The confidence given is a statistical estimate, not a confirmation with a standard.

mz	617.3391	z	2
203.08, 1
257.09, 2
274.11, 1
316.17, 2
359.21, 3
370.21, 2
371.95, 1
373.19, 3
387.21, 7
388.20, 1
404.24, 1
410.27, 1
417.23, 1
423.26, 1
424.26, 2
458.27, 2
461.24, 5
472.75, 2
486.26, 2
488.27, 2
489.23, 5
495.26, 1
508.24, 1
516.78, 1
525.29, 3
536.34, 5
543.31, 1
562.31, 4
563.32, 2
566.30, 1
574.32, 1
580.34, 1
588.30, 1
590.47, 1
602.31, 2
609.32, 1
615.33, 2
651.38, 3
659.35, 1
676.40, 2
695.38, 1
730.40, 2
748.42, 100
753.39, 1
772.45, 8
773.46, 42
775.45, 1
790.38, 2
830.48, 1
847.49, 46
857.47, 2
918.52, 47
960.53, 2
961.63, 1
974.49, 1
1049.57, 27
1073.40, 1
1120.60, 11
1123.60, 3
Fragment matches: 748.42 (y_6), 918.52 (y_8), 847.49 (y_7), 1049.57 (y_9), 1120.60 (y_10), 387.21 (b_4), 489.23 (int(PDLY)), 536.34 (y_4), 525.29 (y_9^2+), 373.19 (int(AMAV)), 359.21 (a_4), 651.38 (y_5), 316.17 (b_3), 424.26 (y_7^2+), 730.40 (y_6-18), 203.08 (int(AM)), 516.78 (y_9-17^2+), 974.49 (b_9), 423.26 (y_3)
Best match: LAMAVPDLYIK
Match confidence: 0.99
PTMs: none | Molecular formula: C58H96N12O15S | Error: -16.4 ppm | Explained intensity: 71% | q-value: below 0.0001 | Source protein: 1,4-alpha-glucan-branching enzyme (PDIGIT_LOCUS4141, A0A9W4U7Z1) | Organism: Periconia digitata | Observed mass: 1232.664 Da | Order not fixed by the main ion series: I10-K11

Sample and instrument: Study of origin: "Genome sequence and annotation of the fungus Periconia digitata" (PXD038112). The biological source of the sample is Periconia digitata. Recorded for this sample: strain: Y3 (CNCM I-4278); material: mycelium. Protease for the digest: trypsin. The spectra were recorded on timsTOF Pro.